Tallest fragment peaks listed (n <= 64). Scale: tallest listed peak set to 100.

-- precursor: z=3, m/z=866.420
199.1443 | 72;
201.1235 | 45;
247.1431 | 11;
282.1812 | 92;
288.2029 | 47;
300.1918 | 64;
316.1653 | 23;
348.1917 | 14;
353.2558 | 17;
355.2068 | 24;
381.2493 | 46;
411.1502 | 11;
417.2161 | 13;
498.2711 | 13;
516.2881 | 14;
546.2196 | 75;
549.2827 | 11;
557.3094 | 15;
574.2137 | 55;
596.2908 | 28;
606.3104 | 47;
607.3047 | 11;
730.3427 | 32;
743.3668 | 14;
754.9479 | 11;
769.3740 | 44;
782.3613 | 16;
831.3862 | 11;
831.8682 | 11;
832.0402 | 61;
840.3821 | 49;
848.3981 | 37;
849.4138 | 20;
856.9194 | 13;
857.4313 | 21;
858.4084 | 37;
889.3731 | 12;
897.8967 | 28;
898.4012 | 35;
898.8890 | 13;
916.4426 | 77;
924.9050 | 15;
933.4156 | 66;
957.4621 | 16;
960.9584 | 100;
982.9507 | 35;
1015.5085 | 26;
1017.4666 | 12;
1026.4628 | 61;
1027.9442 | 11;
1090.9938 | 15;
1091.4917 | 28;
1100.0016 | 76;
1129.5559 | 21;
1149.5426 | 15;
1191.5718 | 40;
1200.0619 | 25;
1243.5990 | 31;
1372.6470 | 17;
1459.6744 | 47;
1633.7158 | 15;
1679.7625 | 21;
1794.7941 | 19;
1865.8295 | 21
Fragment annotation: 199.1443 (b2) | 201.1235 (y2-17) | 247.1431 (int(VF)) | 282.1812 (b3-18) | 300.1918 (b3) | 348.1917 (int(TVF)) | 355.2068 (y3) | 381.2493 (b4-18) | 549.2827 (y4) | 606.3104 (y5) | 730.3427 (y12(2+)) | 769.3740 (y6) | 831.3862 (y14-18(2+)) | 831.8682 (y14-17(2+)) | 840.3821 (y14(2+)) | 889.3731 (y15-17(2+)) | 897.8967 (y15(2+)) | 898.4012 (y15(2+) M+1) | 916.4426 (y7) | 924.9050 (y16-17(2+)) | 933.4156 (y16(2+)) | 982.9507 (y17(2+)) | 1015.5085 (y8) | 1017.4666 (y18-18(2+)) | 1026.4628 (y18(2+)) | 1090.9938 (y19-18(2+)) | 1091.4917 (y19-17(2+)) | 1100.0016 (y19(2+)) | 1129.5559 (y9) | 1149.5426 (y20(2+)) | 1200.0619 (y21(2+)) | 1243.5990 (y10) | 1372.6470 (y11) | 1459.6744 (y12) | 1679.7625 (y14) | 1794.7941 (y15) | 1865.8295 (y16)
Call: VVTVFSVADGYSENNVFYGH(cam)HAK (prob. 80%); else VVTVFSVADGYSENNVFYGHH(cam)AK (prob. 5%)
Same sequence; the site is what is uncertain.
Taxon: Mus musculus

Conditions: The sample comes from Mus musculus. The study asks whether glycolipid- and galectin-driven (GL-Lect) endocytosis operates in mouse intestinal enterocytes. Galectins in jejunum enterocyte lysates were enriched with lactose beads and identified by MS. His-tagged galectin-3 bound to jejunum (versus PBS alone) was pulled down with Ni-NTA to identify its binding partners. The sample: strain: C57BL/6; material: jejunum enterocytes. Cleaved with trypsin. Note that fragmentation was by HCD.